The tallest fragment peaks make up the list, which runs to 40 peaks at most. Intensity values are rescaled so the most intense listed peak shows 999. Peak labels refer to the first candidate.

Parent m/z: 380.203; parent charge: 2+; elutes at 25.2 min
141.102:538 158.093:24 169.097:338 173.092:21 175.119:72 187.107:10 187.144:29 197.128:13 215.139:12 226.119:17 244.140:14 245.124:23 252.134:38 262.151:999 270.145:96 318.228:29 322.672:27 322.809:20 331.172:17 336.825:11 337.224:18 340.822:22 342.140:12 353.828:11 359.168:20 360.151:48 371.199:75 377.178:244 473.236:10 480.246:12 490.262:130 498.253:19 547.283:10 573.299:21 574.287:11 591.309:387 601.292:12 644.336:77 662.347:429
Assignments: 141.102 [a2] | 158.093 [y1-NH3] | 169.097 [b2] | 175.119 [y1] | 244.140 [y2-H2O] | 245.124 [y2-NH3] | 262.151 [y2] | 371.199 [precursor-H2O++] | 480.246 [b5-H2O] | 498.253 [b5] | 573.299 [y5-H2O] | 574.287 [y5-NH3] | 591.309 [y5]
Assignment: APSEISR (40%); PASEISR (10%)
Observed mass: 758.391 Da

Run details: The sample analysed here came from Homo sapiens. Protein cleavage by trypsin. Instrument = Orbitrap Exploris 240; fragmentation = HCD.